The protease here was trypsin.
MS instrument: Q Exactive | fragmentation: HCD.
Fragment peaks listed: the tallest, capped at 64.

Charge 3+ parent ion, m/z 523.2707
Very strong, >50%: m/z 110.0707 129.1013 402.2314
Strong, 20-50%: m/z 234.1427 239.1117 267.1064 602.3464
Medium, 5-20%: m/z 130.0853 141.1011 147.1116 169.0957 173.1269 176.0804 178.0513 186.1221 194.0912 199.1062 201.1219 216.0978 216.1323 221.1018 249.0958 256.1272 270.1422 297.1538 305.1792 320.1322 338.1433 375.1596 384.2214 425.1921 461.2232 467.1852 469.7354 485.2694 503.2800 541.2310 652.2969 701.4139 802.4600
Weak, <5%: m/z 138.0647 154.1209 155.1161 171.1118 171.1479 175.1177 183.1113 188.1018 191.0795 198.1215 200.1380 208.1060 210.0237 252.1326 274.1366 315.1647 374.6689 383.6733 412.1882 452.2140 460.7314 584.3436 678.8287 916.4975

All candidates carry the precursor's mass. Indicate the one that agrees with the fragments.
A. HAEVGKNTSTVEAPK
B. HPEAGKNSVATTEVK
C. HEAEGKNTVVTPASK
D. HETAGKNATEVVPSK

The answer is C, HEAEGKNTVVTPASK. Looking at matched b and y ions, we get 2 for A, 2 for B, 14 for C and 3 for D.

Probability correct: 99%
Labelled peaks:
110.0707,immonium H
129.1013,y(1)-H2O
130.0853,y(1)-NH3
141.1011,internal PA-CO
147.1116,y(1)
169.0957,internal PA
171.1118,internal TP-CO
173.1269,internal TV-CO
183.1113,internal TV-H2O
186.1221,internal GK
188.1018,internal NT-CO
199.1062,internal TP
201.1219,internal TV
216.0978,internal NT
216.1323,y(2)-H2O
234.1427,y(2)
239.1117,a(2)
249.0958,b(2)-H2O
252.1326,internal TPA-H2O
256.1272,internal PAS
267.1064,b(2)
270.1422,internal TPA
297.1538,internal EGK-H2O
305.1792,y(3)
315.1647,internal EGK
320.1322,b(3)-H2O
338.1433,b(3)
374.6689,b(7)-H2O²⁺
375.1596,b(7)-NH3²⁺
383.6733,b(7)²⁺
384.2214,y(4)-H2O
402.2314,y(4)
425.1921,b(8)-H2O²⁺
467.1852,b(4)
485.2694,y(5)-H2O
503.2800,y(5)
602.3464,y(6)
652.2969,b(6)
701.4139,y(7)
802.4600,y(8)
916.4975,y(9)